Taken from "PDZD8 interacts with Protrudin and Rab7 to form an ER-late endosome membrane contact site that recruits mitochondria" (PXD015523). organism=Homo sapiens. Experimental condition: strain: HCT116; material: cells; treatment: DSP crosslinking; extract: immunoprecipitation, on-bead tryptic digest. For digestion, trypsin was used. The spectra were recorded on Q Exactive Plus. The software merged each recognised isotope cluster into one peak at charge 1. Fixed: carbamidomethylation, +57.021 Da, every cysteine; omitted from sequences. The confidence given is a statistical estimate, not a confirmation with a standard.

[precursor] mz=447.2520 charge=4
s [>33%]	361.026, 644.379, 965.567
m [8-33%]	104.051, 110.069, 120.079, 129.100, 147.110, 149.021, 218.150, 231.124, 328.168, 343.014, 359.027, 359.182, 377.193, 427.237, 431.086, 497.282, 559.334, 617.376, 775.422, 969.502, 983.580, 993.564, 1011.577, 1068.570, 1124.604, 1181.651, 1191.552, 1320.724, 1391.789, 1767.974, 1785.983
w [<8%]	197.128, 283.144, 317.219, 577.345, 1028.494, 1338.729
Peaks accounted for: 147.110 y1, 218.150 y2, 317.219 y3, 644.379 y6, 775.422 y7, 969.502 y9, 1068.570 y10, 1181.651 y11, 1391.789 y13, 1011.577 b9, 1338.729 b12, 377.193 b3-H2O, 993.564 b9-H2O, 497.282 b9-H2O 2+, 1124.604 b10-H2O, 1320.724 b12-H2O, 983.580 a9, 1785.983 prec, 197.128 internal-PV, 328.168 internal-MPV, 427.237 internal-PVMV, 617.376 internal-PLLVGH, 104.051 M immonium, 110.069 H immonium
Rank 1: EKHPLLVGHMPVMVAK, firm, 99%
Formula: C81H136N22O19S2; Monoisotopic mass: 1784.9794 Da; Error: -0.3 ppm; Explained intensity: 55%; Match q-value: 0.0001; Organism: Homo sapiens